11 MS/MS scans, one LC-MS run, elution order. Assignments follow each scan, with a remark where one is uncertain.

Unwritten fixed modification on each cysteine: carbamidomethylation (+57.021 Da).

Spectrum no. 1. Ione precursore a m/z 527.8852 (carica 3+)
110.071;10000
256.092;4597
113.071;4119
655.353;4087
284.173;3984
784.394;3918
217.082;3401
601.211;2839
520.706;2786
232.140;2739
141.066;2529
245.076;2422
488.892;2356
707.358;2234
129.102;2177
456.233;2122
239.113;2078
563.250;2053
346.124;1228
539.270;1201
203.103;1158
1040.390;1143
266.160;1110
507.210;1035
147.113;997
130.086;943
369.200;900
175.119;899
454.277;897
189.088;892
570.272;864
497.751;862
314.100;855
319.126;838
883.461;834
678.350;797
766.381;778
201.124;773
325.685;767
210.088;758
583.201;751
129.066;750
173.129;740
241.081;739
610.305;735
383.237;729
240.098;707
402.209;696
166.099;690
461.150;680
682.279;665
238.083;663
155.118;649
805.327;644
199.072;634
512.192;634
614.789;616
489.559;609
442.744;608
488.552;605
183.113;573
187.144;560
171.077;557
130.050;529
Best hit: S(ph)ADTDEVESNAVHK
P(correct): 99%
Alternative assignments: none
Molecular formula: C60H97N18O30P | Precursor neutral mass: 1580.634 Da | Order taken from the database: S1-D3, T4-E6, S9-N10
Ion assignments:
immonium H	110.071
y1-H2O	129.102
y1-NH3	130.086
b2-H3PO4	141.066
y1	147.113
b3-H3PO4	256.092
y2-H2O	266.160
y2	284.173
internal-TDE	346.124
y3	383.237
y4	454.277
internal-DTDE	461.150
y9-H2O²⁺	497.751
b6-H3PO4	601.211
y11²⁺	614.789
y6	655.353
y7-H2O	766.381
y7	784.394
y8	883.461

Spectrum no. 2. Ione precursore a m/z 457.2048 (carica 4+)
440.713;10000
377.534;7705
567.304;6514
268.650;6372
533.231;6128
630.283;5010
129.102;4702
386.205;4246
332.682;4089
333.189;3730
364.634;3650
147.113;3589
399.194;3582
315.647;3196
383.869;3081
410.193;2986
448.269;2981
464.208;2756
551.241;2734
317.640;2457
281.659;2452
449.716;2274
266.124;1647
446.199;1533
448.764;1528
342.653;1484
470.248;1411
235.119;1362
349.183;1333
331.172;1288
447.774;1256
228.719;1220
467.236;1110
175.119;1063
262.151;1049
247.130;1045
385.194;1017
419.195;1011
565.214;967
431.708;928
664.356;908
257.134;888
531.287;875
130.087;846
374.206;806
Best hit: HQHHSGITLSPS(ph)DSSR
P(correct): 90%
Alternative assignments: none
Molecular formula: C71H113N26O29P | Precursor neutral mass: 1824.790 Da | Order taken from the database: H1-Q2, H3-G6, L9-S10, P11-S12
Ion assignments:
y1	175.119
y2	262.151
b2	266.124
y6-H3PO4²⁺	315.647
y3-H2O	331.172
b6²⁺	342.653
y3	349.183
y6²⁺	364.634
b7²⁺	399.194
b8-H2O²⁺	440.713
y4-H2O	446.199
b8²⁺	449.716
y4	464.208
y5-H3PO4	533.231
b15³⁺	551.241
y6-H3PO4	630.283

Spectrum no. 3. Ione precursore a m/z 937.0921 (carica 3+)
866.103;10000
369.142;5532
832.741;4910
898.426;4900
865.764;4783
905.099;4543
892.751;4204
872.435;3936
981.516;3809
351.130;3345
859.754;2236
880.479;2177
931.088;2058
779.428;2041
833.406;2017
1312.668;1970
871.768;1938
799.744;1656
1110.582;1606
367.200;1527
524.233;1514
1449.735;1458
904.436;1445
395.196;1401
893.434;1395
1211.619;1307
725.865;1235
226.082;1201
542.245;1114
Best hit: ESPVES(ph)EKS(ph)VKHTTETTTTTTVTR
P(correct): 35%
Alternative assignments: ES(ph)PVESEKS(ph)VKHTTETTTTTTVTR - 30%; ES(ph)PVES(ph)EKSVKHTTETTTTTTVTR - 25%
Precursor neutral mass: 2808.254 Da
Ion assignments for the leading candidate:
b4-H2O	395.196
b5-H2O	524.233
b5	542.245
y7	779.428
y8	880.479
precursor-H3PO4³⁺	904.436
precursor-H2O³⁺	931.088
y9	981.516
y10	1110.582
y11	1211.619
y12	1312.668
y13	1449.735

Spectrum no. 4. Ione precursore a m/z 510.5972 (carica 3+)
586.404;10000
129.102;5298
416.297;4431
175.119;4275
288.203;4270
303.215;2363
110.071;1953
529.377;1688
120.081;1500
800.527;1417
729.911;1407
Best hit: KMS(ph)ESSTLGIIKR
P(correct): 40%
Alternative assignments: KMSESS(ph)TLGIIKR - 25%; KMSES(ph)STLGIIKR - 25%; KMSESST(ph)LGIIKR - 10%
Precursor neutral mass: 1528.770 Da
Ion assignments for the leading candidate:
y1	175.119
y2	303.215
y3	416.297
y4	529.377
y5	586.404
y7	800.527

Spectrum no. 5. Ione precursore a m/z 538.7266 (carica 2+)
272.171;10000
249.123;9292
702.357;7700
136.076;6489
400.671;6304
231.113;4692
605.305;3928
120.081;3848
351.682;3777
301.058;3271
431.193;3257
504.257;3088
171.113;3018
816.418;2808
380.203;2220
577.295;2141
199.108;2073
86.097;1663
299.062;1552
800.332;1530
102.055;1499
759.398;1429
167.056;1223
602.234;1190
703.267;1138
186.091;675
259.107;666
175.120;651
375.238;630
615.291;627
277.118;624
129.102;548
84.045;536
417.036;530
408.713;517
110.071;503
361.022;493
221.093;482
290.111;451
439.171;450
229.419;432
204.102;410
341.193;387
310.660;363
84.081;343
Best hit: EFPTYS(ph)PR
P(correct): 99%
Alternative assignments: none
Molecular formula: C46H66N11O17P | Precursor neutral mass: 1075.439 Da | Order taken from the database: E1-F2, P3-T4
Ion assignments:
immonium E-H2O	84.045
a1	102.055
immonium F	120.081
immonium Y	136.076
internal-PT-CO	171.113
y1	175.120
internal-PT	199.108
a2	249.123
b2-H2O	259.107
y2	272.171
b2	277.118
y3-H3PO4	341.193
y6-H3PO4²⁺	351.682
y6²⁺	400.671
y3	439.171
y4-H3PO4	504.257
y4	602.234
y5-H3PO4	605.305
y6-H3PO4	702.357
y6	800.332

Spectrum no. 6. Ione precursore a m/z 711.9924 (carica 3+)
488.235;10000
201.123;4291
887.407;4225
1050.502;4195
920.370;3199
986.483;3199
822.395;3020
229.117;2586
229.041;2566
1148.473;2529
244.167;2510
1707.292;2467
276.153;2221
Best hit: VEKTDENAVVESTSSFS(ph)PK
P(correct): 45%
Alternative assignments: VEKTDENAVVESTS(ph)SFSPK - 15%; VEKTDENAVVESTSS(ph)FSPK - 15%; VEKTDENAVVES(ph)TSSFSPK - 10%
Precursor neutral mass: 2132.955 Da
Ion assignments for the leading candidate:
a2	201.123
b2	229.117
y2	244.167
y8-H3PO4	822.395
b8	887.407
y8	920.370
b9	986.483
y10-H3PO4	1050.502
y10	1148.473

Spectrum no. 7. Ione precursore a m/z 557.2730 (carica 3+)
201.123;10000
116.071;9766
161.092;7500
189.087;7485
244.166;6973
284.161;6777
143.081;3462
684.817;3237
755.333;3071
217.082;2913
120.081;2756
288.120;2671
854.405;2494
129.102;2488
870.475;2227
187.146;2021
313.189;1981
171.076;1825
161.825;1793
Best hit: STLSEALNVDTKS(ph)PK
P(correct): 95%
Alternative assignments: none
Molecular formula: C67H117N18O29P | Precursor neutral mass: 1668.797 Da | Order taken from the database: S1-T2, S4-N8, D10-S13, P14-K15
Ion assignments:
y1-H2O	129.102
a2	161.092
b2-H2O	171.076
b2	189.087
internal-LS	201.123
internal-SE	217.082
y2	244.166
b3-H2O	284.161
internal-SEA	288.120
y3-H3PO4	313.189
y12²⁺	684.817
y6	755.333
y7	854.405
y8-H3PO4	870.475

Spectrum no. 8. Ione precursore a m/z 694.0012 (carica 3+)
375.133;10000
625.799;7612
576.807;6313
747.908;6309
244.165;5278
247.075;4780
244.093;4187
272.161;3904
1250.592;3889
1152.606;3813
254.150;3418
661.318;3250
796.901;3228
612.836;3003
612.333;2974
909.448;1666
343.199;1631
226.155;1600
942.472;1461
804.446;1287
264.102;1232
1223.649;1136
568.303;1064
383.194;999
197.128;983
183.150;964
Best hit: MDQLGTIAPISNSNRAS(ph)PK
P(correct): 70%
Alternative assignments: MDQLGTIAPISNS(ph)NRASPK - 10%; MDQLGTIAPIS(ph)NSNRASPK - 5%
Precursor neutral mass: 2078.982 Da
Ion assignments for the leading candidate:
y2-H2O	226.155
internal-DQ	244.093
y2	244.165
b2	247.075
internal-LGT-H2O	254.150
internal-LGT	272.161
internal-GTIA	343.199
b3	375.133
y11-H3PO4²⁺	576.807
y12-H3PO4²⁺	612.333
y12-H3PO4²⁺ isotope	612.836
y11²⁺	625.799
y12²⁺	661.318
y15-H3PO4²⁺	747.908
y15²⁺	796.901
y16-H3PO4²⁺	804.446
b9-H2O	909.448
y9-H3PO4	942.472
y11-H3PO4	1152.606
y12-H3PO4	1223.649
y11	1250.592

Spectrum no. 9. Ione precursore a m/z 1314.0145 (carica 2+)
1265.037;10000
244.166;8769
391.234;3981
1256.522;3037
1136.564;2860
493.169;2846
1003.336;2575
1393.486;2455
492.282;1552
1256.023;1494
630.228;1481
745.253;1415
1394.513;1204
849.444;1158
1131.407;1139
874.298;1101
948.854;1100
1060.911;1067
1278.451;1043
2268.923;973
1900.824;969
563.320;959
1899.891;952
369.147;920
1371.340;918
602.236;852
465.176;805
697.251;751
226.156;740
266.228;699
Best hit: (ac)-S(ph)EDHHDEEQFDSAESGAAATFPK
P(correct): 99%
Alternative assignments: none
Molecular formula: C107H152N29O47P | Precursor neutral mass: 2626.014 Da | Order taken from the database: S1-D11, S12-E14, S15-A18, P22-K23
Ion assignments:
y2-H2O	226.156
y2	244.166
y3	391.234
y4	492.282
b4-H3PO4	493.169
y5	563.320
b5-H3PO4	630.228
b11-H3PO4²⁺	697.251
b6-H3PO4	745.253
y9	849.444
b7-H3PO4	874.298
b8-H3PO4	1003.336
b9-H3PO4	1131.407
y12	1136.564
precursor-H3PO4²⁺	1265.037
b11-H3PO4	1393.486

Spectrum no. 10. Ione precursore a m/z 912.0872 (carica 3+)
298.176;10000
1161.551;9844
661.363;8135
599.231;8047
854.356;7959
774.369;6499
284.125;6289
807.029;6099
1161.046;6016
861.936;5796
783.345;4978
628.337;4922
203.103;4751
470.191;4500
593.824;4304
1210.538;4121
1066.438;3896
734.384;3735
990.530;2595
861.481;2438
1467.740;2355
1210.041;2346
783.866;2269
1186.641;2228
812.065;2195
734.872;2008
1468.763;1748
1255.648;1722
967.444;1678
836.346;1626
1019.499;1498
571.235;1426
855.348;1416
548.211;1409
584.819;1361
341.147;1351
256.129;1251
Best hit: TTLPGEGEEPSAPDS(ph)PVESLGSVKDR
P(correct): 90%
Alternative assignments: none
Molecular formula: C111H181N30O48P | Precursor neutral mass: 2733.240 Da | Order taken from the database: P4-S15, P16-V17, S19-L20, G21-R26
Ion assignments:
b2	203.103
internal-PSA	256.129
internal-PGE	284.125
b3-H2O	298.176
internal-PGEG	341.147
internal-PGEGE	470.191
y11-H2O²⁺	584.819
y11²⁺	593.824
internal-PGEGEE	599.231
y12-H3PO4²⁺	628.337
y6	661.363
y14-H3PO4²⁺	734.384
y14-H2O²⁺	774.369
y23³⁺	807.029
y8	861.481
y17-H3PO4²⁺	861.936
y9	990.530
y20-H3PO4²⁺	1019.499
y23-H3PO4²⁺	1161.046
y23-H3PO4²⁺ isotope	1161.551
y11	1186.641
y23²⁺	1210.041
y23²⁺ isotope	1210.538
y12-H3PO4	1255.648
y14-H3PO4	1467.740

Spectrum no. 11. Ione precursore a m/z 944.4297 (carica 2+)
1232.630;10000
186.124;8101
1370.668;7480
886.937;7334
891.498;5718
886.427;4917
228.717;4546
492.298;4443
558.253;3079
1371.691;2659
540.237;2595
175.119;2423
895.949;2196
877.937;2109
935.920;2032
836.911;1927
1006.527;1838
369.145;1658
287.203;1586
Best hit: TDGKSS(ph)PEDTQGLGFLR
P(correct): 65%
Alternative assignments: TDGKS(ph)SPEDTQGLGFLR - 20%
Precursor neutral mass: 1886.845 Da
Ion assignments for the leading candidate:
y1	175.119
y4	492.298
b6-H3PO4	558.253
y8	891.498
precursor-NH3²⁺	935.920
y9	1006.527
y11	1232.630

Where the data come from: Species: Caenorhabditis elegans. The sample: material: whole animals, neuronal proteins labelled by TurboID; genotype: pan-neuronal pkc-1(A160E) gain of function; pan-neuronal TurboID; time: young adult; extract: streptavidin-enriched proteins, phosphopeptides. Enzyme: trypsin. MS instrument: Q Exactive HF | fragmentation: HCD.